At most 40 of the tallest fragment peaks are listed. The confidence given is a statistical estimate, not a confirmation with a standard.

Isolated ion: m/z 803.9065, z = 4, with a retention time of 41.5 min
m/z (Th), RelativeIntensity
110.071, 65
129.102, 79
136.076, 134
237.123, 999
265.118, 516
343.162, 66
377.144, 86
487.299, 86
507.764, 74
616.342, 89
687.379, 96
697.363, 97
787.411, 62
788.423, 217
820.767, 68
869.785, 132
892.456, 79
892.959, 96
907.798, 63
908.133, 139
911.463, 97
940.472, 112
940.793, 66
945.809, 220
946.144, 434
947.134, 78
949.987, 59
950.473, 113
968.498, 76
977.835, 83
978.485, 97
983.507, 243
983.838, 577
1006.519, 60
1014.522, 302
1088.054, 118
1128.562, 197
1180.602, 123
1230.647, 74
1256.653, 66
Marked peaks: 487.299 y4, 616.342 y5, 687.379 y6, 788.423 y7, 1014.522 y9, 507.764 y9^2, 1128.562 y10, 1256.653 y11, 697.363 y12^2, 892.456 y15^2, 949.987 y16^2, 1006.519 y17^2, 1088.054 y18^2, 1180.602 y20^2, 787.411 y20^3, 907.798 y23^3, 945.809 y24^3, 983.507 y25^3, 265.118 b2, 237.123 a2, 343.162 int. IND, 377.144 int. NDF, 110.071 imm H, 136.076 imm Y, 892.959 y15^2 iso1, 908.133 y23^3 iso1, 946.144 y24^3 iso1, 983.838 y25^3 iso1
First choice: TYINDFVGKYLDNYLHKNPETAEALQR
Estimated confidence: 0.99
Lower-ranked matches: nothing close
Chemical formula: C145H218N38O45
Source protein: DNA topoisomerase (ATP-hydrolyzing) (Celly_2985, F0RCS0)
Observed mass: 3211.597 Da
Residues whose order the peaks leave open: T1-Y2, D5-V7, G8-K9, N13-L15, P19-E20, A24-R27

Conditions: Organisms in this study: Cellulophaga lytica and Pseudosulfitobacter pseudonitzschiae. Enzymatic digestion was performed using trypsin. Acquisition: HCD on Orbitrap Exploris 480.